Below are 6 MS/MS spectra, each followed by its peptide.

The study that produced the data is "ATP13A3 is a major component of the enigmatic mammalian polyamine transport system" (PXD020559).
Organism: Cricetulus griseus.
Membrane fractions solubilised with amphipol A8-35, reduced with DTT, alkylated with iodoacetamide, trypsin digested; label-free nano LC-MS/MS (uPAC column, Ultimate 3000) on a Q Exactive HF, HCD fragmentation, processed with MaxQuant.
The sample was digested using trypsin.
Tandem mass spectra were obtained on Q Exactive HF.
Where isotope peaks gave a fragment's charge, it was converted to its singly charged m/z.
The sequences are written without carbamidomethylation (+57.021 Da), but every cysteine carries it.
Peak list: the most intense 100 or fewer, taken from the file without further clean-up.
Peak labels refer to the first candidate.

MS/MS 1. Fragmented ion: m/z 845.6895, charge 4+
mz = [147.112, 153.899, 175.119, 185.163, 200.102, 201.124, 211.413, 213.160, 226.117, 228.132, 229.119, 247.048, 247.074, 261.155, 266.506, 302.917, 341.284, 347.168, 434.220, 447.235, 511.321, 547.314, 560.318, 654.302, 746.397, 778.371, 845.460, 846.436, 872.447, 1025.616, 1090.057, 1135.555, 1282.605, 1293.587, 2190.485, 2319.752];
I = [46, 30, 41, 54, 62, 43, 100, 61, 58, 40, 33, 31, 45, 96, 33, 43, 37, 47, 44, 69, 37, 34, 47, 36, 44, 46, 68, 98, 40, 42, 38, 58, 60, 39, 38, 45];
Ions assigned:
ion	m/z
y1 +K	147.11
y2 +N	261.16
y3 +W	447.24
y4 +L	560.32
y5 +W	746.40
y9	1135.56
y10 +F	1282.61
b2 +VI	213.16
b5 +INA	511.32
a2	185.16
Proposed peptide: VIINAATLTGAMDIALGSGATGVFTNSSWLWNK
Estimated confidence: probable, 90%
Runners-up: none close

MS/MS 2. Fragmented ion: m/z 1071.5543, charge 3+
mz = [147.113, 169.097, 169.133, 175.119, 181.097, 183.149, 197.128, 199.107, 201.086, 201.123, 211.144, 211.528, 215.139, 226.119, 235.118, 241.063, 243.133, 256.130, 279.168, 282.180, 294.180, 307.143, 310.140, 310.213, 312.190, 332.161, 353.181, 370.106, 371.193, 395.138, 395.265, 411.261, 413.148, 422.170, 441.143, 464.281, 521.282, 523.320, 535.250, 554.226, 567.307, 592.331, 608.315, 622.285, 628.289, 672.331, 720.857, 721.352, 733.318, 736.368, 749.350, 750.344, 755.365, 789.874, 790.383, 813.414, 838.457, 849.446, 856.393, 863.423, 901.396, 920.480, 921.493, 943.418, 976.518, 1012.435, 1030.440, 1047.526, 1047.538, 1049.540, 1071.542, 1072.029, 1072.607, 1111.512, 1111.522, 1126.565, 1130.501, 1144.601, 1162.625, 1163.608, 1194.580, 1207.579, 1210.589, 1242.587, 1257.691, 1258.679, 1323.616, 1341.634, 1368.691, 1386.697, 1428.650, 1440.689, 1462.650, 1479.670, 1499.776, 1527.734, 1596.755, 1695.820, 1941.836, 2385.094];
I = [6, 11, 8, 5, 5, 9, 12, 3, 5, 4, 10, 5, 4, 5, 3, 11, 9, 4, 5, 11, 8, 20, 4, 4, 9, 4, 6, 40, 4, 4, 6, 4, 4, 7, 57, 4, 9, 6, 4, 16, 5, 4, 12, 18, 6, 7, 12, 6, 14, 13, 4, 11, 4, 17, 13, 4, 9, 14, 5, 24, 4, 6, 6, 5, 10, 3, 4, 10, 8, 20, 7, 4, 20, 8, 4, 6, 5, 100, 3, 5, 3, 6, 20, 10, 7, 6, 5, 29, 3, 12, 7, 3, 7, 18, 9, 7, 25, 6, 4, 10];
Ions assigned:
ion	m/z
y1 +K	147.11
y2 +C	307.14
y3 +D	422.17
y4 +I	535.25
y5 +S	622.29
y6 +Q	750.34
y7 +L	863.42
y8 +L	976.52
y9 +A	1047.54
y10 +P	1144.60
y11 +L	1257.69
b2 +VP	197.13
b3 +L	310.21
b4 +T	411.26
b8	813.41
b10 +PH	1047.53
b11 +Y	1210.59
b12 +M	1341.63
b13 +V	1440.69
b13^2	720.86
b14 +S	1527.73
y6-NH3	733.32
y27-H2O^2	1499.78
b6-H2O	567.31
b12-H2O	1323.62
b14-H2O^2	755.37
b15-H2O	1596.76
b16-H2O	1695.82
a2	169.13
internal-PA	169.10
internal-PL-CO	183.15
internal-SI	201.12
internal-PL	211.14
internal-LT	215.14
internal-PH	235.12
internal-LE	243.13
internal-LPA	282.18
internal-PLT-H2O	294.18
internal-PLT	312.19
internal-LPAL	395.27
internal-PALLQ	523.32
internal-PHYMV	628.29
Proposed peptide: VPLTSSPMPHYMVSSVLELPALLQSIDCK
Estimated confidence: secure, 99%
Runners-up: none close

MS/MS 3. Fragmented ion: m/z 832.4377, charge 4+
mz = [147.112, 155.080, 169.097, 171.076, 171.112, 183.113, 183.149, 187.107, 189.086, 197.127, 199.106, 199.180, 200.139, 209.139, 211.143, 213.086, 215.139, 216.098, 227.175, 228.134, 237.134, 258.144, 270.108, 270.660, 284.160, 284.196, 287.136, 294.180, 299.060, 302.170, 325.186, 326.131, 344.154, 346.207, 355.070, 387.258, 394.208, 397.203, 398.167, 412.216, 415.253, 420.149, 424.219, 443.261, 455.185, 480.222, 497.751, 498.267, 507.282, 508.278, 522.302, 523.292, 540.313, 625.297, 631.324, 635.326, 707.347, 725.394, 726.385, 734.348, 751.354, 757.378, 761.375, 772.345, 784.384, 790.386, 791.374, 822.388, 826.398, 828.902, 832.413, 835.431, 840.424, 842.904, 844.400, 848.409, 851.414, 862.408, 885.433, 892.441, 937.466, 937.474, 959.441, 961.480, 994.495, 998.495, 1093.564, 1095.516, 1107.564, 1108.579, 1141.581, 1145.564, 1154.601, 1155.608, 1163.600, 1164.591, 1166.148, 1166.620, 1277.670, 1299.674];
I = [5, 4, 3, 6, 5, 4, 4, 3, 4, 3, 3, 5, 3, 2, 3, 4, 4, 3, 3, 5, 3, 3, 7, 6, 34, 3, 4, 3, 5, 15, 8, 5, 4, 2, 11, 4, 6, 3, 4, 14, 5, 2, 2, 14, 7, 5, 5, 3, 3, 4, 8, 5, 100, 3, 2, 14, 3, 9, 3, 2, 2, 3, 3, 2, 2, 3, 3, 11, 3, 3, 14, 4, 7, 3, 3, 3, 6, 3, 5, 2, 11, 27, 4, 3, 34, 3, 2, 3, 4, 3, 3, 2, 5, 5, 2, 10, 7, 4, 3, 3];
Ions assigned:
ion	m/z
y1 +K	147.11
y3 +AQ	346.21
y4 +P	443.26
y5 +P	540.31
y5^2	270.66
y7 +GQ	725.39
y8 +D	840.42
y9 +P	937.47
y10 +G	994.50
y10^2	497.75
y11 +L	1107.56
y12 +G	1164.59
y13 +L	1277.67
b2 +ST	189.09
b3 +L	302.17
b4 +I	415.25
b6 +TD	631.32
b9 +GSS	862.41
b13	1299.67
y2-NH3	258.14
y5-NH3	523.29
b2-H2O	171.08
b3-H2O	284.16
b8-H2O	757.38
b9-H2O	844.40
a4	387.26
internal-GP	155.08
internal-PA	169.10
internal-GL	171.11
internal-PI-CO	183.15
internal-TL-H2O	197.13
internal-LI-CO	199.18
internal-IN-CO	200.14
internal-PI	211.14
internal-PD	213.09
internal-TL	215.14
internal-NT	216.10
internal-LI	227.18
internal-IN	228.13
internal-GPD	270.11
internal-GLL	284.20
internal-NTA	287.14
internal-PIN	325.19
internal-QPPA	394.21
internal-PDGQ	398.17
internal-SPIN	412.22
Proposed peptide: STLITDGSSPINLFNTAFGLLGLGPDGQPPAQK
Estimated confidence: secure, 99%
Runners-up: none close

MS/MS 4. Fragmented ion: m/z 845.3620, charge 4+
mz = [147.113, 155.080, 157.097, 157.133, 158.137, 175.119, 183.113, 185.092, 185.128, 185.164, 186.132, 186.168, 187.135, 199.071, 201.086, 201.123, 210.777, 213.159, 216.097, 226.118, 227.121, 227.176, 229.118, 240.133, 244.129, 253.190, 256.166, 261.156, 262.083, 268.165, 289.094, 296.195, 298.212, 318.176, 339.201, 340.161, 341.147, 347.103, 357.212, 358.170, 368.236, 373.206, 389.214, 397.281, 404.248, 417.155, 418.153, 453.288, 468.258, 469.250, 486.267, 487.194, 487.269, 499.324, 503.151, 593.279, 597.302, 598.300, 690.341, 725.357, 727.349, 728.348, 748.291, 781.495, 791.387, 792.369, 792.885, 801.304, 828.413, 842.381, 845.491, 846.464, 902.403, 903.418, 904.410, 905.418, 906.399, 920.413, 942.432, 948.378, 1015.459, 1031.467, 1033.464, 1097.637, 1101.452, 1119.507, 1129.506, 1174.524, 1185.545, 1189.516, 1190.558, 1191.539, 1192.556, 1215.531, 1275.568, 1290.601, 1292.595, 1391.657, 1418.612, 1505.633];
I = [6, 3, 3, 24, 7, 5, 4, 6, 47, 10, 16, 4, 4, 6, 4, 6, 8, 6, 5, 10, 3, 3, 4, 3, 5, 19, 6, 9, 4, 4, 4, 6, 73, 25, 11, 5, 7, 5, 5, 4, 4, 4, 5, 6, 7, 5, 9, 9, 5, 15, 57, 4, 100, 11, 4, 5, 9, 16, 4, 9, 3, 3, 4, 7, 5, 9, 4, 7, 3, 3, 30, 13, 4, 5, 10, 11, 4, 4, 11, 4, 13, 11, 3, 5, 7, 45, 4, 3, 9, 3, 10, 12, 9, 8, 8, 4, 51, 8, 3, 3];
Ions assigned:
ion	m/z
y1 +K	147.11
y3 +KE	404.25
y6 +GND	690.34
y7 +T	791.39
y10 +HQE	1185.55
y10^2	593.28
y13^2 +AAQ	728.35
y15^2 +GA	792.37
y25^3	920.41
b7	748.29
b9 +AE	948.38
y8-NH3	903.42
y9-NH3	1031.47
y20-NH3^2	1101.45
b2-H2O	199.07
b5-H2O	503.15
b8-H2O	801.30
Proposed peptide: ESSGCVQAEVICEGCEGAAAQHQETGNDKEK
Estimated confidence: probable, 90%
Runners-up: none close

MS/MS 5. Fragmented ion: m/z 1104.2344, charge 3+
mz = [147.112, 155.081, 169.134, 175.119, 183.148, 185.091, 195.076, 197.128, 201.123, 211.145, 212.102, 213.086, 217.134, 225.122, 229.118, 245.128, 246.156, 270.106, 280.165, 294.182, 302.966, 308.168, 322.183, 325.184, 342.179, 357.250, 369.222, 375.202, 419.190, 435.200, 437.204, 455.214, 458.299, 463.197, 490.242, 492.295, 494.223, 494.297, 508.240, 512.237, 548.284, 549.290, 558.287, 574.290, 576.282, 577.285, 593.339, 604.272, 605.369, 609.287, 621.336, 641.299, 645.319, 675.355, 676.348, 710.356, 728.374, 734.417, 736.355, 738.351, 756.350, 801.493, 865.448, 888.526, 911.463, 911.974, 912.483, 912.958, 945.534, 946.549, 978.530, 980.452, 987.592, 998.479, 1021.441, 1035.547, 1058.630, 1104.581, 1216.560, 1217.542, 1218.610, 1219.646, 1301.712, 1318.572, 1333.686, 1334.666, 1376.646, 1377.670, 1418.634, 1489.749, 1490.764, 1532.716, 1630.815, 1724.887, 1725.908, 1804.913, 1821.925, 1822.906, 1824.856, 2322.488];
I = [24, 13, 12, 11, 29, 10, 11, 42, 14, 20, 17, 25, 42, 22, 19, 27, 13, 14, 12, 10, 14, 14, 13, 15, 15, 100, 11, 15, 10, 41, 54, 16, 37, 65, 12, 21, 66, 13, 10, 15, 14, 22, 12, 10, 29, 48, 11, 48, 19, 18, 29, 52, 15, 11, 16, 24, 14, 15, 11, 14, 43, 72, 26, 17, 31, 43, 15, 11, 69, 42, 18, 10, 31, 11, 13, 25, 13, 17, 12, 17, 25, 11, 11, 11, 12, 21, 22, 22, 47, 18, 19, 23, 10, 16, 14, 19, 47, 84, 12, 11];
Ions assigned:
ion	m/z
y1 +K	147.11
y3 +PI	357.25
y4 +T	458.30
y5 +F	605.37
y7 +PV	801.49
y8 +S	888.53
y9 +G	945.53
y10 +L	1058.63
y12 +DC	1333.69
y15 +PFF	1724.89
y16 +P	1821.93
y16^2	911.46
b2 +[Gln->pyro-Glu]-QI	225.12
b4 +ET	455.21
b5 +G	512.24
b6 +P	609.29
b7 +F	756.35
b9 +LE	998.48
b14	1489.75
y5-H2O^2	294.18
y16-NH3	1804.91
b4-H2O	437.20
b5-H2O	494.22
b7-H2O	738.35
a2	197.13
internal-PPF	342.18
b14 M+1	1490.76
Proposed peptide: [Gln->pyro-Glu]-QIETGPFLEAVAHLPPFFDCLGSPVFTPIK
Estimated confidence: secure, 99%
Runners-up: none close

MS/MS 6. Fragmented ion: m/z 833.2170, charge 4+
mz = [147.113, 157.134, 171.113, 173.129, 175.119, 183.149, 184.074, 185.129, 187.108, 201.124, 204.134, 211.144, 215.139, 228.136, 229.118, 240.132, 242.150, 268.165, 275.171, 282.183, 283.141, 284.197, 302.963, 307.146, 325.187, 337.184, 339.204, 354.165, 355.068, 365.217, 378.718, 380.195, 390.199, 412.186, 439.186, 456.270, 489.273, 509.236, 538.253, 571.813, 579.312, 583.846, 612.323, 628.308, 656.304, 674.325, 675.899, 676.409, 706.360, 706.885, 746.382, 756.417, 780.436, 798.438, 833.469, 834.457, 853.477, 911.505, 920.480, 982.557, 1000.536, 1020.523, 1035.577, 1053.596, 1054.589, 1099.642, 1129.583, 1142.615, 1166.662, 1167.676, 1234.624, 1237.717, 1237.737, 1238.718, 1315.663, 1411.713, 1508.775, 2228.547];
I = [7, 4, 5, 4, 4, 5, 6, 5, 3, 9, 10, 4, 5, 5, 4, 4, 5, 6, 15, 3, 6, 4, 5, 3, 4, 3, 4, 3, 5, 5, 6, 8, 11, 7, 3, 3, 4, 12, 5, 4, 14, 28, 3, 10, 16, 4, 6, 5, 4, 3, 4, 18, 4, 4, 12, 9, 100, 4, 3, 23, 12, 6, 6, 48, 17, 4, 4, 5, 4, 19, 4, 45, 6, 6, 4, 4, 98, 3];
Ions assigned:
ion	m/z
y1 +K	147.11
y2 +G	204.13
y3 +A	275.17
y4 +D	390.20
y5 +V	489.27
y8 +PAV	756.42
y8^2	378.72
y9 +P	853.48
y10 +F	1000.54
y11 +E	1129.58
y14 +PGQ	1411.71
y14^2	706.36
y15 +P	1508.78
b2 +LG	171.11
b3 +L	284.20
b6 +AEQ	612.32
b8 +SV	798.44
b9 +L	911.51
b10 +A	982.56
b11 +A	1053.60
b12 +L	1166.66
b13 +A	1237.72
y2-NH3	187.11
y15-NH3^2	746.38
b8-H2O	780.44
b11-H2O	1035.58
internal-LA-CO	157.13
internal-SL-CO	173.13
internal-LA	185.13
internal-SL	201.12
internal-LT	215.14
internal-GLA	242.15
internal-PAV	268.17
internal-PGQ	283.14
internal-PPAV	365.22
internal-PPGQ	380.20
internal-PPGQE	509.24
internal-PPAVVD	579.31
internal-PPGQEF	656.30
b13 M+1	1238.72
Proposed peptide: LGLAEQSVLAALALAVSLTPPGQEFPPAVVDAGK
Estimated confidence: secure, 99%
Runners-up: none close